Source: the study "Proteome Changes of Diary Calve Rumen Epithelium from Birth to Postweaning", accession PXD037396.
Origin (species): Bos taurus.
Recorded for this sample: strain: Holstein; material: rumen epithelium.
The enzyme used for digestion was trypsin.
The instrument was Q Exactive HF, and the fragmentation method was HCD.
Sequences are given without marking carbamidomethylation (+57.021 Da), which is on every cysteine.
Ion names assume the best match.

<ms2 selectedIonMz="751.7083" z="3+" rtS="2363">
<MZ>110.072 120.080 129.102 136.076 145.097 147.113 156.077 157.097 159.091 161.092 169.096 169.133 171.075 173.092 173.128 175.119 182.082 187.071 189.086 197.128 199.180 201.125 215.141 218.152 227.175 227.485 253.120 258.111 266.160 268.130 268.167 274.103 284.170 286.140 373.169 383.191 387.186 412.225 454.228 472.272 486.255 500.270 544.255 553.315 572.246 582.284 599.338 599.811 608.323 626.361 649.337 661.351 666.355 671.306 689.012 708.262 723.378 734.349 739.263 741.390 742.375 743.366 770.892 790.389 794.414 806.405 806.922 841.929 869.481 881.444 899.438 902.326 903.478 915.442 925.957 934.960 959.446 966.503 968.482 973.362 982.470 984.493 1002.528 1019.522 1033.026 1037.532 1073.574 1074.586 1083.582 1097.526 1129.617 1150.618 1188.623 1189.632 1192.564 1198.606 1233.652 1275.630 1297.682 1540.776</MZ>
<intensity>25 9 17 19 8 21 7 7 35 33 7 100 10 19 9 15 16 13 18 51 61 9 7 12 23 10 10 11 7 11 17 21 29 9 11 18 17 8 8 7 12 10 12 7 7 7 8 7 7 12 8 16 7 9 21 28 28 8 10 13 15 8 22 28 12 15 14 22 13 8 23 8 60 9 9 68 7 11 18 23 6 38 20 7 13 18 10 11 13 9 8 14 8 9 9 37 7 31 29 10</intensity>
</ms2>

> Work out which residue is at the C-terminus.
Lysine [K].

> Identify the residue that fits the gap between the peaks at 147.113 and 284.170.
The spacing comes out at 137.057. That corresponds to histidine (H), residue mass 137.059.

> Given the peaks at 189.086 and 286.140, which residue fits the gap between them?
The interval measures 97.054 and matches proline (P), residue mass 97.053.

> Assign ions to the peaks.
110.07	imm. H
129.10	y1-H2O
147.11	y1
159.09	imm. W
161.09	a2
171.08	b2-H2O
189.09	b2
266.16	y2-H2O
268.13	b3-H2O
268.17	internal PVA
284.17	y2
286.14	b3
383.19	internal PVAD
412.23	y3
454.23	internal PVADA
599.81	y10 2+
626.36	y5
649.34	y11 2+
689.01	y19 3+
723.38	y6-H2O
741.39	y6
742.38	y12 2+
770.89	y13 2+
806.41	y14 2+
841.93	y15 2+
869.48	y7
899.44	y16 2+
925.96	y17-H2O 2+
934.96	y17 2+
966.50	y8-H2O
984.49	y8
1033.03	y19 2+
1083.58	y9
1198.61	y10
1297.68	y11
1540.78	y13

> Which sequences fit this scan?
TSPVADAAGWVDVDKDTLQHK
Est. probability: 0.99
Next best: none found
Likely co-fragmented peptide: LLSDAVLESDAAVAK, charge 2, m/z 751.41; its peaks: b2 227.18, b5 500.27, b6 599.34, y7 661.35, y8 790.39, y9 903.48